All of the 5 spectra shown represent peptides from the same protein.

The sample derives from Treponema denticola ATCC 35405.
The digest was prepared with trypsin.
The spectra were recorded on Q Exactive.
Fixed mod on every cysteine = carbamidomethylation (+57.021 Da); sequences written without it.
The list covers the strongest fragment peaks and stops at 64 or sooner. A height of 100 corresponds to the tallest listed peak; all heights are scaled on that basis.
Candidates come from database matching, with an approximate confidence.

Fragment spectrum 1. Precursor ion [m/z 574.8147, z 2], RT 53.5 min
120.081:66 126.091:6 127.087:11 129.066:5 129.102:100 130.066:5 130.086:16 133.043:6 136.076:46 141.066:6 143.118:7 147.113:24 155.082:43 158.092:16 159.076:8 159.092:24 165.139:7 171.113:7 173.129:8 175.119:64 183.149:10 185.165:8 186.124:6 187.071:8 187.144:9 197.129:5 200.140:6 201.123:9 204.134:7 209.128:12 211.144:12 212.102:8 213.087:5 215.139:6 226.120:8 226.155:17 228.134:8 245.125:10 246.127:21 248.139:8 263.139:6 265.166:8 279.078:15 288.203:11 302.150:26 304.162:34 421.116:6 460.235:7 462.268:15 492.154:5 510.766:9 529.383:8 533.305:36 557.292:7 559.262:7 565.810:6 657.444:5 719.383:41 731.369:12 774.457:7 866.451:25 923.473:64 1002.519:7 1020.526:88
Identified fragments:
175.119 → y1 +R
462.268 → y4 +SLS
533.305 → y5 +A
719.383 → y6 +W
866.451 → y7 +F
923.473 → y8 +G
1020.526 → y9 +P
510.766 → y9++
226.155 → b2 +KP
158.092 → y1-NH3
245.125 → y2-NH3
1002.519 → y9-H2O
209.128 → b2-NH3
265.166 → b3-H2O
565.810 → precursor-H2O++
127.087 → int(PG-CO)
141.066 → int(AS-H2O)
155.082 → int(PG)
159.076 → int(AS)
173.129 → int(SL-CO)
201.123 → int(SL)
302.150 → int(PGF)
559.262 → int(PGFWA)
120.081 → imm(F)
159.092 → imm(W)
Match: KPGFWASLSR
P(correct): 0.99

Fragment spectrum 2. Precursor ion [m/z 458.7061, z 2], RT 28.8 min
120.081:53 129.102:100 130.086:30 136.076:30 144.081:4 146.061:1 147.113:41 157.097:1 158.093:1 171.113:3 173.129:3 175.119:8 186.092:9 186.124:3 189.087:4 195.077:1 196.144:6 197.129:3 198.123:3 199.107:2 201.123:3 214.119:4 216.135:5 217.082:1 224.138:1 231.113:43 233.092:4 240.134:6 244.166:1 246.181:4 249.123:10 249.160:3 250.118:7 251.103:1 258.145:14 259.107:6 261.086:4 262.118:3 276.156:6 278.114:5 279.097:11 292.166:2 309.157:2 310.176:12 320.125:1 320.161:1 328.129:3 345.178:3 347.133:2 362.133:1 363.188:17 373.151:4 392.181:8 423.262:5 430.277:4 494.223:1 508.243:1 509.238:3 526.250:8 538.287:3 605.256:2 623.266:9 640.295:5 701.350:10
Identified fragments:
147.113 → y1 +K
276.156 → y2 +E
363.188 → y3 +S
526.250 → y4 +Y
640.295 → y5 +N
129.102 → y1-H2O
130.086 → y1-NH3
258.145 → y2-H2O
345.178 → y3-H2O
508.243 → y4-H2O
623.266 → y5-NH3
259.107 → b2-H2O
373.151 → b3-H2O
249.123 → a2
189.087 → int(SE-CO)
217.082 → int(SE)
233.092 → int(YS-H2O)
250.118 → int(NY-CO)
251.103 → int(YS)
262.118 → int(FN)
278.114 → int(NY)
120.081 → imm(F)
136.076 → imm(Y)
Match: EFNYSEK
P(correct): 0.99

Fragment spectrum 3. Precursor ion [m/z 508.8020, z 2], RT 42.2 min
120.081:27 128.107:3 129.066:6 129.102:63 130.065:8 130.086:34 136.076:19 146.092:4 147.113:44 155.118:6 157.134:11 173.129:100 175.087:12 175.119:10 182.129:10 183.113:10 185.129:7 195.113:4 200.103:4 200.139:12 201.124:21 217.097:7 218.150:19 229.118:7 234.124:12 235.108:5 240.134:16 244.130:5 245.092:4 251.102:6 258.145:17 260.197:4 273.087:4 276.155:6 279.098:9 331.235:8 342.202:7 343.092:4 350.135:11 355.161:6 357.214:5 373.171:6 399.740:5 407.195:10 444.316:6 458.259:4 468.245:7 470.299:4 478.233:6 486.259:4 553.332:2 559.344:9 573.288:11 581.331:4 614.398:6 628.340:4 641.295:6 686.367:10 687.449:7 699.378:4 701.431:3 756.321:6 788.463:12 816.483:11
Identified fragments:
147.113 → y1 +K
218.150 → y2 +A
331.235 → y3 +L
444.316 → y4 +L
559.344 → y5 +D
687.449 → y6 +K
816.483 → y7 +E
201.124 → b2 +SL
458.259 → b4 +EK
573.288 → b5 +D
686.367 → b6 +L
129.102 → y1-H2O
130.086 → y1-NH3
200.139 → y2-H2O
399.740 → y7-H2O++
183.113 → b2-H2O
173.129 → a2
157.134 → int(LA-CO)
185.129 → int(LA)
229.118 → int(DL)
240.134 → int(EK-H2O)
244.130 → int(KD)
258.145 → int(EK)
342.202 → int(DLL)
355.161 → int(EKD-H2O)
357.214 → int(KDL)
373.171 → int(EKD)
470.299 → int(KDLL)
486.259 → int(LEKD)
Match: SLEKDLLAK
P(correct): 0.99
Looks chimeric with: NFDYAMEK (2+), giving y2 276.155, y3 407.195, y4 478.233, y5 641.295, y6 756.321

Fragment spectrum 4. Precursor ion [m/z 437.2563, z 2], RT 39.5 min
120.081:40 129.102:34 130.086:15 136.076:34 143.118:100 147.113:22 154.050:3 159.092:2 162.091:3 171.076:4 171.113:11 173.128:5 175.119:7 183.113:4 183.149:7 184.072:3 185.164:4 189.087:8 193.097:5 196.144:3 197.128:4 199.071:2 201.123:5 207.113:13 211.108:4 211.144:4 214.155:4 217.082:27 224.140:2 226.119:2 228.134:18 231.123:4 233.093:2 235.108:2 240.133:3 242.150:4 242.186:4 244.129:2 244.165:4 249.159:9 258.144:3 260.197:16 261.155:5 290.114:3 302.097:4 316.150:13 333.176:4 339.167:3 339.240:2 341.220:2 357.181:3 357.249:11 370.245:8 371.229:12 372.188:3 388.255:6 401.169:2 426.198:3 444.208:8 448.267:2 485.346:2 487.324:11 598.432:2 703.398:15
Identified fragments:
147.113 → y1 +K
260.197 → y2 +L
388.255 → y3 +Q
487.324 → y4 +V
244.165 → y4++
703.398 → y6 +SE
171.113 → b2 +GI
258.144 → b3 +S
129.102 → y1-H2O
130.086 → y1-NH3
242.186 → y2-H2O
370.245 → y3-H2O
371.229 → y3-NH3
240.133 → b3-H2O
143.118 → a2
316.150 → int(SEV)
341.220 → int(VQL)
444.208 → int(SEVQ)
Match: GISEVQLK
P(correct): 0.99

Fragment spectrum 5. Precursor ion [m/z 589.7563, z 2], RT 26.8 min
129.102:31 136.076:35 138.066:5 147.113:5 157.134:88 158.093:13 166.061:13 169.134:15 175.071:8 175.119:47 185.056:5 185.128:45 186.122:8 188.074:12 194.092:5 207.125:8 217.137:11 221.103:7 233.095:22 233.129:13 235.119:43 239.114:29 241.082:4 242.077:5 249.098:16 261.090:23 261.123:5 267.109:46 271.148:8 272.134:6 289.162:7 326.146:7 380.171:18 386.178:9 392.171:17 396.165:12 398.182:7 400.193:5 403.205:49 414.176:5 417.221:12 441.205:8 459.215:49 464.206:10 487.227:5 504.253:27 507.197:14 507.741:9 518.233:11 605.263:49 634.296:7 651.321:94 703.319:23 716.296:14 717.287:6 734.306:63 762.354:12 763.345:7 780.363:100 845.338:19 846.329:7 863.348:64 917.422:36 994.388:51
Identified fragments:
175.119 → y1 +R
289.162 → y2 +N
403.205 → y3 +N
518.233 → y4 +D
605.263 → y5 +S
734.306 → y6 +E
863.348 → y7 +E
994.388 → y8 +M
185.128 → b2 +AL
158.093 → y1-NH3
272.134 → y2-NH3
386.178 → y3-NH3
716.296 → y6-H2O
845.338 → y7-H2O
846.329 → y7-NH3
157.134 → a2
Match: ALMEESDNNR
P(correct): 0.99
Looks chimeric with: YPHEFSGGQR (2+), giving b2 261.123, b3 398.182, y4 417.221, y5 504.253, y6 651.321, y7 780.363, y8 917.422

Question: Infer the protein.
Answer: BON domain-containing protein (TDE_0009, Q73RS6).

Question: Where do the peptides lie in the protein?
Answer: SLEKDLLAK (34-42), GISEVQLK (43-50), KPGFWASLSR (56-65), EFNYSEK (123-129), ALMEESDNNR (133-142).

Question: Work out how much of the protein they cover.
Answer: Out of 273 residues, 44; that is 16%.